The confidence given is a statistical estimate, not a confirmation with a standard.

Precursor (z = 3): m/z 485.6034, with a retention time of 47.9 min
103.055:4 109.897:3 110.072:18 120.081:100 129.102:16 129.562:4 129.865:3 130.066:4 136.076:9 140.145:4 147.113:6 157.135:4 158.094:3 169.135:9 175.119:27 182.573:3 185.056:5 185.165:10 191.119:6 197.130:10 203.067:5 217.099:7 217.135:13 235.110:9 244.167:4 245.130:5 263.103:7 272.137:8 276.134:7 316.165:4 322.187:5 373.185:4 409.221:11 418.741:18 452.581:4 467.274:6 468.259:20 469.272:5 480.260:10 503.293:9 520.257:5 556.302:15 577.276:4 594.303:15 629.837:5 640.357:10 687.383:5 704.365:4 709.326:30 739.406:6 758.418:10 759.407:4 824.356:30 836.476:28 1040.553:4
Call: VPFAGFPVHQLSR (confidence 0.99)
Backbone bonds with an ion: 8 of 12; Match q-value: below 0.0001; Protein: DNA mismatch repair protein MSH1, mitochondrial (MSH1, P25846); Protein positions: 134-146; Species: Saccharomyces cerevisiae
Peak annotations:
* 110.072 = Imm-H
* 120.081 = Imm-F
* 158.094 = y1-NH3
* 169.135 = a2
* 175.119 = y1
* 197.130 = b2
* 217.135 = internal-PF-CO
* 245.130 = internal-PF
* 276.134 = internal-FAG
* 316.165 = internal-PFA
* 373.185 = internal-PFAG
* 418.741 = y7++
* 452.581 = y12+++
* 503.293 = y4
* 520.257 = internal-PFAGF
* 556.302 = y10++
* 629.837 = y11++
* 640.357 = y5
* 836.476 = y7
* 1040.553 = y9

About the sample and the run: Taxonomy: Saccharomyces cerevisiae. Protease used: trypsin. These are HCD spectra.